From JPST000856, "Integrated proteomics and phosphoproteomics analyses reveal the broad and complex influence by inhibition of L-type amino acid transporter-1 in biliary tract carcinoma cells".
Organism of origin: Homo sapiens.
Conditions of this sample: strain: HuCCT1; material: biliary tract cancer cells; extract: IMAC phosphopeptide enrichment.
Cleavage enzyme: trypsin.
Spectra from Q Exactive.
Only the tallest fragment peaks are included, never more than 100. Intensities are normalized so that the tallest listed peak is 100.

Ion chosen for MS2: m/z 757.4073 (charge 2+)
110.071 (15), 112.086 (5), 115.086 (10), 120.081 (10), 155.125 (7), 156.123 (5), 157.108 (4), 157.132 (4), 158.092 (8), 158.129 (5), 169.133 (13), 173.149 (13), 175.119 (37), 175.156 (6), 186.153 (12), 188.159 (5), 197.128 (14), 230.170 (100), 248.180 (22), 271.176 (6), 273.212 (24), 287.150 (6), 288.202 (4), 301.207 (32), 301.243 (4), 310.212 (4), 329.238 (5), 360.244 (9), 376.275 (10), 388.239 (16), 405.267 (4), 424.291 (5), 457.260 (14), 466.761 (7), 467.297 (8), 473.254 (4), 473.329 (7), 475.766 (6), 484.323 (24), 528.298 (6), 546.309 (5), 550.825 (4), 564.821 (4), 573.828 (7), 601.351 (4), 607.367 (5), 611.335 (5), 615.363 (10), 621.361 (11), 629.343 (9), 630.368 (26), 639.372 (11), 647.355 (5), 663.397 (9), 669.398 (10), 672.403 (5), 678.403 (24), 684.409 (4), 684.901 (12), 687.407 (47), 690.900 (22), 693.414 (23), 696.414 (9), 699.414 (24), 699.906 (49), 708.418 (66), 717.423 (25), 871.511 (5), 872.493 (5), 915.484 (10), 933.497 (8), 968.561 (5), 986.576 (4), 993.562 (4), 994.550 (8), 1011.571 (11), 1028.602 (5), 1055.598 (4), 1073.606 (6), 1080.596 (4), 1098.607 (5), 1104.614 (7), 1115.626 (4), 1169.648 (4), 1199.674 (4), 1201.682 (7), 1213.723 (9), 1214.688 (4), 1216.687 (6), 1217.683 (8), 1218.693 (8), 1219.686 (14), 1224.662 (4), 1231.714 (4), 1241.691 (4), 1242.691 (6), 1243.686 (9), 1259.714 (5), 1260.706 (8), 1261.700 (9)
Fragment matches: y1 +R = 175.12; y2 +I = 288.20; y4 +PV = 484.32; b1 +[+229.1629]-A = 301.21; b2 +S = 388.24; b4 +SA = 546.31; y1-H2O = 157.11; y1-NH3 = 158.09; y2-NH3 = 271.18; y4-NH3 = 467.30; y9-H3PO4 = 1028.60; y10-H3PO4 = 1115.63; b3-H2O = 457.26; b4-H2O = 528.30; b5-H3PO4 = 629.34; b7-H3PO4++ = 466.76; b9-H3PO4++ = 564.82; b10-H3PO4++ = 621.36; a1 = 273.21; a2 = 360.24; precursor-H3PO4++ = 708.42; internal PVI = 310.21; imm R-NH3 = 112.09; imm F = 120.08; cleaved tag = 230.17
Proposed peptide: [+229.1629]-ASSAT[+79.9663]FRPVIR
P(correct): 65%
Other contenders: [+229.1629]-ASS[+79.9663]ATFRPVIR (prob. 35%)
From protein: Centrosomal protein of 170 kDa protein B (CEP170B, Q9Y4F5)
Neutral mass: 1512.800 Da